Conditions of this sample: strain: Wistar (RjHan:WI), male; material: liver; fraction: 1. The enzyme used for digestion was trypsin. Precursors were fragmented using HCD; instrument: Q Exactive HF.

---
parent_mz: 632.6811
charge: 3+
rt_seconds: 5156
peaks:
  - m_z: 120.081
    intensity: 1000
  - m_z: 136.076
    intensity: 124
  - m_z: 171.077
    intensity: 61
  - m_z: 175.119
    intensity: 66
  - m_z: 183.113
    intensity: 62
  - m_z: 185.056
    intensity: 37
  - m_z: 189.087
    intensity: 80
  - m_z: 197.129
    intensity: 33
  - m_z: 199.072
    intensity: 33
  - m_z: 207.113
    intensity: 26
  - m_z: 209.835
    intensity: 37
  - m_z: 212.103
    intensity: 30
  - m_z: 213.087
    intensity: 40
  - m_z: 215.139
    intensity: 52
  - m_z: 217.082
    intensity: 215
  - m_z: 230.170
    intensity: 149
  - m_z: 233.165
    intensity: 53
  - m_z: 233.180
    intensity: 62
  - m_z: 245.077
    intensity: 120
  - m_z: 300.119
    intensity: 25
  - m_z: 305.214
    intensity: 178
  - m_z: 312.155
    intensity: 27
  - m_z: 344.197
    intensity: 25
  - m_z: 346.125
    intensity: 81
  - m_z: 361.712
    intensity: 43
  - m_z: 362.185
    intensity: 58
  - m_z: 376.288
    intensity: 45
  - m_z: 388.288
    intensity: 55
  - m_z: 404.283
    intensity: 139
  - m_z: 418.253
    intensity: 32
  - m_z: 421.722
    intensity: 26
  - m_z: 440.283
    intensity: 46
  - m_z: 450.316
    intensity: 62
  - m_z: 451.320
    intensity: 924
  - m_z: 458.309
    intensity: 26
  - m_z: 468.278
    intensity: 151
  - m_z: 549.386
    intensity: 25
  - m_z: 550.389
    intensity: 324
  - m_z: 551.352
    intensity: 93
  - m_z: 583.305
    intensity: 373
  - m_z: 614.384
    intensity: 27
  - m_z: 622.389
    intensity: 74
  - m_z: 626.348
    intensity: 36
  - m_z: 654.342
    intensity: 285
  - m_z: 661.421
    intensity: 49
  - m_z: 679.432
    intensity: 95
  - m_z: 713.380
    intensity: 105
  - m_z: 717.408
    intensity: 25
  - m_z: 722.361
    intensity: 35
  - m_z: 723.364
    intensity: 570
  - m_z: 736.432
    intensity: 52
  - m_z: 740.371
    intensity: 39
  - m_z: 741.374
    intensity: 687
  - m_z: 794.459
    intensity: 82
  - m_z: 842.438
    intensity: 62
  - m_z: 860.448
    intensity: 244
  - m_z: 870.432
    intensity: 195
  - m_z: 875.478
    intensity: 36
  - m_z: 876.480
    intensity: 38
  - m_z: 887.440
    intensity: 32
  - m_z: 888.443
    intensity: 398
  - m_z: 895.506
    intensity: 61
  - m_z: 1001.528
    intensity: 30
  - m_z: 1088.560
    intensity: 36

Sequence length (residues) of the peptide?
11 amino acid residues.

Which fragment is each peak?
y1 = 451.320; y2 = 550.389; y3 = 679.432; y4 = 794.459; y5 = 895.506; b1 = 468.278; b2 = 583.305; b3 = 654.342; b4 = 741.374; b5 = 888.443; b6 = 1001.528; y3-H2O = 661.421; b4-H2O = 723.364; b5-H2O = 870.432; a1 = 440.283; a3 = 626.348; a4 = 713.380; a5 = 860.448; int. TD-CO = 189.087; int. IT-H2O = 197.129; int. TD-H2O = 199.072; int. IT = 215.139; int. TD = 217.082; int. DE = 245.077; int. TDE = 346.125; F immonium = 120.081; Y immonium = 136.076; intact tag = 305.214

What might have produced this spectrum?
(+304.21)-YDASFITDEVK(+304.21)
Est. probability: 99%

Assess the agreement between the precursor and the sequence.
Calculated m/z 632.6797 implies an error of +2.2 ppm.